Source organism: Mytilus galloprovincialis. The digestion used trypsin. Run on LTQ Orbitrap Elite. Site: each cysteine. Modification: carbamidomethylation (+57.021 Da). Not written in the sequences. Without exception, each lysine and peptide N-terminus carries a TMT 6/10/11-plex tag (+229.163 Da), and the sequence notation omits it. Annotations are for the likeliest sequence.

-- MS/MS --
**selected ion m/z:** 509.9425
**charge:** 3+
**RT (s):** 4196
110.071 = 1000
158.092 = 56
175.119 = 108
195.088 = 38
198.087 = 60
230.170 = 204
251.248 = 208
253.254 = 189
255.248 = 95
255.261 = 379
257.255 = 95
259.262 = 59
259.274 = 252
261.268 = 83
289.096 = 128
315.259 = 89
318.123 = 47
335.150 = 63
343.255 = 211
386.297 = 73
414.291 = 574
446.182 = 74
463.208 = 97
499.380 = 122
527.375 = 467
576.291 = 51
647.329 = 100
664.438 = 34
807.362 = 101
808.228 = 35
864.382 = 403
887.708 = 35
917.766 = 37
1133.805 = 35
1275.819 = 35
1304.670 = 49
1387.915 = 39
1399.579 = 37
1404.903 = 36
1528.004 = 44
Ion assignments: imm. H = 110.071 | y1-NH3 = 158.092 | y1 = 175.119 | HG internal = 195.088 | intact tag = 230.170 | QC internal = 289.096 | a1 = 315.259 | y2-NH3 = 318.123 | y2 = 335.150 | b1 = 343.255 | a2 = 386.297 | b2 = 414.291 | y3-NH3 = 446.182 | y3 = 463.208 | a3 = 499.380 | b3 = 527.375 | y4 = 576.291 | y5 = 647.329 | b4 = 664.438 | y6 = 807.362 | y7 = 864.382
Rank 1: IALHGCAIQCR
Confidence: 99%
Molecular formula: C61[13C]4H111N20[15N]O17S2
Calculated mass: 1526.8013 Da
Backbone bonds with an ion: 10 of 10
Protein: Pyruvate carboxylase (MGAL_10B012216, A0A8B6G4A3)
Species: Mytilus galloprovincialis
Neutral mass: 1526.806 Da